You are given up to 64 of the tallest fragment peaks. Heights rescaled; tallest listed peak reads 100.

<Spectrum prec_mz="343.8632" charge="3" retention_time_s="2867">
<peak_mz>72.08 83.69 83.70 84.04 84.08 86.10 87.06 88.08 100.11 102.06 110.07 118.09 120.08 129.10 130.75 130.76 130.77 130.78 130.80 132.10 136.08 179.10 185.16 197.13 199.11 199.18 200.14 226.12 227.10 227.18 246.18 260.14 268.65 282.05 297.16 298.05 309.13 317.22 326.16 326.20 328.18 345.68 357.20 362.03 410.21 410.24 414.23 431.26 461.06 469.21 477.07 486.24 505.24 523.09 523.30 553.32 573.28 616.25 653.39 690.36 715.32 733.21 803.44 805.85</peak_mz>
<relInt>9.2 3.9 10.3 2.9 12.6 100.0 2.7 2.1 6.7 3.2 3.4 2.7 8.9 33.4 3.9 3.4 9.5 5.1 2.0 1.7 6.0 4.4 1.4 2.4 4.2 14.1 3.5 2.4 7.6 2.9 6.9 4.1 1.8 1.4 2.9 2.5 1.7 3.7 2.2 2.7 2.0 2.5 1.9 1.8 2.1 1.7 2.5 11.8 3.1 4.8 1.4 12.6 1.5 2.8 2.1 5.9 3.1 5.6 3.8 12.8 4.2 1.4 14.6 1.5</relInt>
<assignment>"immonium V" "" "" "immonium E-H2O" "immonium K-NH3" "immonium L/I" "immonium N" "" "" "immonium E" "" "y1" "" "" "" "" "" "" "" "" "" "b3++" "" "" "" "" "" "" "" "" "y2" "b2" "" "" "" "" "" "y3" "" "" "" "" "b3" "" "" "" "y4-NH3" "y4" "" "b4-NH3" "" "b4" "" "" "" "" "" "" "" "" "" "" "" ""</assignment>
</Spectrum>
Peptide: KMPEINAKV
Confidence in the match: confident
Not ruled out: none
Modifications: none
Monoisotopic mass: 1028.5689 Da
Precursor mass error: -1.0 ppm
Share of listed intensity explained: 45%
Cleavages seen: 7 of 8
Precursor neutral mass: 1028.568 Da

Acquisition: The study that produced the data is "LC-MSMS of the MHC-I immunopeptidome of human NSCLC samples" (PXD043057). Species of origin: Homo sapiens. Recorded for this sample: material: lung tumor tissue; clinical group: non-small cell lung carcinoma; extract: MHC class I immunoprecipitation (W6/32), eluted peptides. Protease digestion: not performed. The data come from orbitrap.